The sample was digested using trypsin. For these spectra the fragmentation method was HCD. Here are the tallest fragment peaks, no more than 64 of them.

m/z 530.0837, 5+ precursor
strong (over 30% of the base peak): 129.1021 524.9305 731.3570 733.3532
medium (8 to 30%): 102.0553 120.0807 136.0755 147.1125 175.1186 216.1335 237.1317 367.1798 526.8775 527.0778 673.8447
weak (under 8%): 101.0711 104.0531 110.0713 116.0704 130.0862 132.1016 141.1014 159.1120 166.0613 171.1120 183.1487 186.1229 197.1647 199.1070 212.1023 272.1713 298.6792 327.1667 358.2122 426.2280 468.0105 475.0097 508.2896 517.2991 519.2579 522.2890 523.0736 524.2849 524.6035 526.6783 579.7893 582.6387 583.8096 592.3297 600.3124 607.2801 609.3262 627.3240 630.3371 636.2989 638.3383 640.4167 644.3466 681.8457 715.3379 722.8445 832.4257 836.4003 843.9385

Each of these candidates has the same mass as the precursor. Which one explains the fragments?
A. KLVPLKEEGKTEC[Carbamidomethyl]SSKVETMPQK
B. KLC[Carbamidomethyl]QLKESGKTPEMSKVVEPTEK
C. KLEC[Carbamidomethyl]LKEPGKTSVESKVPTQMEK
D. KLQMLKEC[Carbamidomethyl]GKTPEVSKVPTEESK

KLEC[Carbamidomethyl]LKEPGKTSVESKVPTQMEK, labeled C. Matched b and y ions stand at 6 for A, 2 for B, 12 for C and 1 for D.

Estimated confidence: 0.99
Matched peaks:
mz,ion
101.0711,imm Q
102.0553,imm E
104.0531,imm M
129.1021,y1-H2O
130.0862,y1-NH3
147.1125,y1
327.1667,int. PTQ
367.1798,y6²⁺
524.2849,y9²⁺
526.6783,prec-NH3⁵⁺
526.8775,prec-NH3⁵⁺ M+1
527.0778,prec-NH3⁵⁺ M+2
579.7893,y10-H2O²⁺
582.6387,y16³⁺
583.8096,b10-NH3²⁺
592.3297,b10²⁺
627.3240,b5-NH3
636.2989,y5
638.3383,y11²⁺
644.3466,b5
681.8457,y12²⁺
715.3379,y6-H2O
733.3532,y6
832.4257,y7
843.9385,b15²⁺